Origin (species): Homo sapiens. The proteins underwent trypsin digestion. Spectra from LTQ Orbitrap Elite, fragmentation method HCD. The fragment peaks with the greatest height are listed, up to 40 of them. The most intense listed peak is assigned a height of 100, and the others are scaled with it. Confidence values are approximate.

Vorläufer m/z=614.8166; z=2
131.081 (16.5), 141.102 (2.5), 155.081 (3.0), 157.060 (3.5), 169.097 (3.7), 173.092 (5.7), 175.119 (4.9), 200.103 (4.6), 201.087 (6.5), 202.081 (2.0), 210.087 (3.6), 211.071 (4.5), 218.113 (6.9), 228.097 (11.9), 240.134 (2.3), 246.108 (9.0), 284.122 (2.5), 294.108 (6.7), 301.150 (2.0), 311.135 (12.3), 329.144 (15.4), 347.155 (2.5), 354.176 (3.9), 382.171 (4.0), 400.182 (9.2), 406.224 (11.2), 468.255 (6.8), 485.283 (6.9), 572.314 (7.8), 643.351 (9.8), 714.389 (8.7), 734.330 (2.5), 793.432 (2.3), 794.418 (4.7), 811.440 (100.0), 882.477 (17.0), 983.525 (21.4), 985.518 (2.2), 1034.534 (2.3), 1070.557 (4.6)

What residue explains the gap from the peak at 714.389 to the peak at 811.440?
The gap comes to 97.051. The residue that fits is proline (P), residue mass 97.053.

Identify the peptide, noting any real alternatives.
(cam)-TSTAPAASPNVR (confidence 0.85); anything else (confidence 0.15)

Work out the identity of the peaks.
811.440 = y8; 983.525 = y10; 882.477 = y9; 131.081 = a1; 329.144 = b3-H2O; 228.097 = b2-H2O; 406.224 = y8²⁺; 643.351 = y6; 400.182 = b4-H2O; 246.108 = b2; 714.389 = y7; 572.314 = y5; 485.283 = y4; 218.113 = a2; 468.255 = y4-NH3; 173.092 = internal TA; 175.119 = y1; 794.418 = y8-NH3; 1070.557 = y11; 169.097 = internal AP; 155.081 = internal TA-H2O; 347.155 = b3; 141.102 = internal AP-CO; 240.134 = internal APA; 793.432 = y8-H2O

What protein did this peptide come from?
Pyruvate carboxylase, mitochondrial (PC, P11498), residues 19 to 30.

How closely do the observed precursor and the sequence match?
Computed m/z 614.8177, giving -1.7 ppm error.

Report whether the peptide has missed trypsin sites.
No, none.